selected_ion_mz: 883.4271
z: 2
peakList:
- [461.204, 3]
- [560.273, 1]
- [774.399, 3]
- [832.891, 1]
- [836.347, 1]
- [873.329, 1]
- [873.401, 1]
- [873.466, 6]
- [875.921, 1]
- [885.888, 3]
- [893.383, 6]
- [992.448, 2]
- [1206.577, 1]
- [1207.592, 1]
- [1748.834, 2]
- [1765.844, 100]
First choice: SPFEVK(+86.04)VGTEC(+57.02)GNQK, about even
Measured neutral mass: 1764.840 Da
Ion assignments: 461.204: b4+, 560.273: b5+, 774.399: b6+, 836.347: y7+, 873.466: b7+, 893.383: y8+, 992.448: y9+, 1206.577: y10+, 1765.844: parent+

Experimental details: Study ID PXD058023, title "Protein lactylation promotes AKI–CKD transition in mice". Sample origin: Mus musculus. Sample details: material: kidney. Peptides were produced with trypsin as the protease. MS used: timsTOF Pro. Fragments with a clear isotope pattern were recalculated as singly charged ions.